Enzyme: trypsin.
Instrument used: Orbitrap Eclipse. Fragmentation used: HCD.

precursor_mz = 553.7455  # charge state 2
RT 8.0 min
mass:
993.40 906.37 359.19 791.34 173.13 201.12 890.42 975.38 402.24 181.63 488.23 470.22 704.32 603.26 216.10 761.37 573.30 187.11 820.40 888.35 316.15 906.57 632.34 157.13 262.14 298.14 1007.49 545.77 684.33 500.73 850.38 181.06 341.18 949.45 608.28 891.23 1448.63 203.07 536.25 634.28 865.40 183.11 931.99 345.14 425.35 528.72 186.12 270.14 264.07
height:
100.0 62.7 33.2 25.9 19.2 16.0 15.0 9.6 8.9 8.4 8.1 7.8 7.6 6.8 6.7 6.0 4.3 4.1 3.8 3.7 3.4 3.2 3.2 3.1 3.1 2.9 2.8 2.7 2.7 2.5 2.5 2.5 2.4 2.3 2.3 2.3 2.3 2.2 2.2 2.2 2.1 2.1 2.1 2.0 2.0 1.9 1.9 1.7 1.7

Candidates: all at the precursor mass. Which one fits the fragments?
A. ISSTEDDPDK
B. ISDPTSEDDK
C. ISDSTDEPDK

Option C, ISDSTDEPDK. Match counts for b and y ions: 5 for A, 6 for B and 10 for C.

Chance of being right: 99%
Ion assignments:
m/z 173.13: a_2
m/z 183.11: b_2-H2O
m/z 201.12: b_2
m/z 203.07: int SD
m/z 262.14: y_2
m/z 298.14: b_3-H2O
m/z 316.15: b_3
m/z 341.18: y_3-H2O
m/z 359.19: y_3
m/z 470.22: y_4-H2O
m/z 488.23: y_4
m/z 603.26: y_5
m/z 704.32: y_6
m/z 791.34: y_7
m/z 888.35: y_8-H2O
m/z 906.37: y_8
m/z 975.38: y_9-H2O
m/z 993.40: y_9